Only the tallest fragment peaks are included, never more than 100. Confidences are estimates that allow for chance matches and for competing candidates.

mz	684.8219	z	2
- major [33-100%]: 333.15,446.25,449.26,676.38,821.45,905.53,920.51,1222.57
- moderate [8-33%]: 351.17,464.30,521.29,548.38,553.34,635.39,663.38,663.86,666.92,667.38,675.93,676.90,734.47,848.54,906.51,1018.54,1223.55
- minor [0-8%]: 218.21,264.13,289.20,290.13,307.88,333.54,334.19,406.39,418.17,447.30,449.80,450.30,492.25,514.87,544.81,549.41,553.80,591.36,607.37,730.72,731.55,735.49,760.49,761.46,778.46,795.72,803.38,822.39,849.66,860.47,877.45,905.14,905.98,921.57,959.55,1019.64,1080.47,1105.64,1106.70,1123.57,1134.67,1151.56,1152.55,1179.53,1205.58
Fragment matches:
218.21: y2
289.20: y3
449.26: y4
548.38: y5
734.47: y6
848.54: y7
905.53: y8
1018.54: y9
1105.64: y10
553.34: y10²⁺
264.13: b2
351.17: b3
464.30: b4
521.29: b5
635.39: b6
821.45: b7
920.51: b8
1080.47: b9
1151.56: b10
1222.57: b11
333.15: b3-H2O
446.25: b4-H2O
803.38: b7-H2O
1134.67: b10-NH3
1205.58: b11-NH3
607.37: a6
675.93: precursor-H2O²⁺
549.41: y5 M+1
735.49: y6 M+1
822.39: b7 M+1
849.66: y7 M+1
921.57: b8 M+1
1019.64: y9 M+1
1106.70: y10 M+1
1152.55: b10 M+1
1223.55: b11 M+1
Match: [+43.0058]-GYSLGNWVC[+57.0215]AAK [0.90]
PTMs: carbamylation on the N-terminus and carbamidomethylation on C9; Molecular formula: C60H89N17O18S; Precursor mass error: +0.0 ppm; Share of listed intensity explained: 71%; Cleavages seen: 10 of 11; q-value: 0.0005; Source protein: Lysozyme C (LYZ, P00698); Location: 40-51; Observed mass: 1367.629 Da

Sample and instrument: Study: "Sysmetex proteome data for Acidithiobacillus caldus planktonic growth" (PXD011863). Species sampled: Acidithiobacillus caldus. Part of a biomining project studying planktonic and mineral-attached (biofilm) cells of acidophilic bacteria during chalcopyrite bioleaching, alone or in combinations and inoculation orders. This dataset holds proteomes of planktonic Acidithiobacillus caldus cells. Cells pelleted, proteins acetone-precipitated, urea/thiourea dissolved, reduced, alkylated, digested with LysC and trypsin, STAGE-tip cleanup; nanoUPLC HSS T3 C18, 180 min gradient, LTQ Orbitrap Elite positive mode, CID ion-trap MS/MS. The sample: material: planktonic cells. Peptides were produced with trypsin as the protease. The mass spectrometer used for acquisition was LTQ Orbitrap Elite. Low-resolution MS/MS; allow 0.5 m/z on fragment masses.